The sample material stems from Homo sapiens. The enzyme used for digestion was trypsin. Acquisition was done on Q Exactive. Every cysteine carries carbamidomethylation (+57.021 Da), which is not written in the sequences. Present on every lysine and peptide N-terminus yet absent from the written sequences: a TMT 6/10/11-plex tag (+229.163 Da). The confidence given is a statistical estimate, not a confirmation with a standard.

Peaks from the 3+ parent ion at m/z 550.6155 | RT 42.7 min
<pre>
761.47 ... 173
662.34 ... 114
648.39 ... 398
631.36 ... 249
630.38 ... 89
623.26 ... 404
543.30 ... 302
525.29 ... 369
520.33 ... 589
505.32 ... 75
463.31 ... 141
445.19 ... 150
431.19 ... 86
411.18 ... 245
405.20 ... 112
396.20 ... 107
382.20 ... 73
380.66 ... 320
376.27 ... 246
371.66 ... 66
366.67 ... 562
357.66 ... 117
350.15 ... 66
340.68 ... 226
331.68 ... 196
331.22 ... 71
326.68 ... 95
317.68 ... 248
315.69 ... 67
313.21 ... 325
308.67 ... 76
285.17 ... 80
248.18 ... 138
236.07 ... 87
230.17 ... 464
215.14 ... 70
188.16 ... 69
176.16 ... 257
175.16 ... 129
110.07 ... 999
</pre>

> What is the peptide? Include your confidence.
1. T[+79.9663]PDHEIQGSK (confidence 0.99)

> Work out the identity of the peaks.
110.07: immonium H, 230.17: intact tag, 315.69: y4-H2O^2, 331.68: b4-H3PO4^2, 350.15: int. PDH, 371.66: b4-H2O^2, 376.27: y1, 380.66: b4^2, 396.20: b5-H3PO4^2, 411.18: b1, 445.19: b5^2, 463.31: y2, 520.33: y3, 525.29: b3-H3PO4, 623.26: b3, 630.38: y4-H2O, 631.36: y4-NH3, 648.39: y4, 662.34: b4-H3PO4, 761.47: y5

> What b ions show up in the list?
b1, b3, b4 and b5.